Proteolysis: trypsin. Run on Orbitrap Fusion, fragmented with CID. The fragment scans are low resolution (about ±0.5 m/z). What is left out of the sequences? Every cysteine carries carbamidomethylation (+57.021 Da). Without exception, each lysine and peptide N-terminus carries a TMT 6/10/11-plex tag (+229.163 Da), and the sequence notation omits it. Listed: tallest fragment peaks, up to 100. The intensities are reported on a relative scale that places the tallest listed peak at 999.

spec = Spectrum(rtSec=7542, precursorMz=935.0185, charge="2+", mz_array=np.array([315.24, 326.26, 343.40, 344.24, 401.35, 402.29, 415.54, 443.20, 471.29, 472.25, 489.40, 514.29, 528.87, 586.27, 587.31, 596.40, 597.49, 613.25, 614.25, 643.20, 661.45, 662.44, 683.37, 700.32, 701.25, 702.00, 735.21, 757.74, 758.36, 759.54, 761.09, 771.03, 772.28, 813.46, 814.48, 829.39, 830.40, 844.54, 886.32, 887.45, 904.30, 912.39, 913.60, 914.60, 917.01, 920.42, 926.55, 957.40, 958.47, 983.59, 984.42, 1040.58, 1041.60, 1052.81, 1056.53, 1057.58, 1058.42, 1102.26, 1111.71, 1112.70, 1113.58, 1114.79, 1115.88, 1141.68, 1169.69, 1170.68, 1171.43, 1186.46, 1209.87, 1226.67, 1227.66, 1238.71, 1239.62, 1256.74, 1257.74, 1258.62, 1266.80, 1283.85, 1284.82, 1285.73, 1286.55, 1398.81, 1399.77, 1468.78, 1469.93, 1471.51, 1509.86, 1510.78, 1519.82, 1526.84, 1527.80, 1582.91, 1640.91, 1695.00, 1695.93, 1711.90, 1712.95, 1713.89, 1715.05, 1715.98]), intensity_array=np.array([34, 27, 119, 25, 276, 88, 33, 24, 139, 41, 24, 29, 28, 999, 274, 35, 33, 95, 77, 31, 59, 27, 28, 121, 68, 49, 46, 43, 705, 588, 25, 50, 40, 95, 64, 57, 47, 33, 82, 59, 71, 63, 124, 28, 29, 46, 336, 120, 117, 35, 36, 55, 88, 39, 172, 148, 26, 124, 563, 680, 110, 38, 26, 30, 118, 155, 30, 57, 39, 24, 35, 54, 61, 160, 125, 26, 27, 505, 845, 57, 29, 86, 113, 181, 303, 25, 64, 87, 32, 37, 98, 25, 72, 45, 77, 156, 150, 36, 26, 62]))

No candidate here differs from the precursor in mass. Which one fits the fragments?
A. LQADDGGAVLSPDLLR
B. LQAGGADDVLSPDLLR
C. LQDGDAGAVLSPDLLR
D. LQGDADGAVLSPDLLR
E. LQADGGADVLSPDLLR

Select C (LQDGDAGAVLSPDLLR). The counts of b and y ions that match are 20 for A, 16 for B, 26 for C, 22 for D and 17 for E.

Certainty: almost certain, 99%
Assigned peaks:
y3	401.35
y5	613.25
y6	700.32
y7	813.46
y9	983.59
y10	1040.58
y11	1111.71
y12	1226.67
y13	1283.85
y14	1398.81
y15	1526.84
b1	343.40
b2	471.29
b3	586.27
b5	758.36
b6	829.39
b7	886.32
b8	957.40
b9	1056.53
b10	1169.69
b11	1256.74
b13	1468.78
b15	1695.00
y5-17	596.40
y6-17	683.37
b11-18	1238.71
b11-17	1239.62
a1	315.24
a2	443.20
a10	1141.68
y3 isotope	402.29
b2 isotope	472.25
b3 isotope	587.31
y6 isotope	701.25
y7 isotope	814.48
b7 isotope	887.45
b11 isotope	1257.74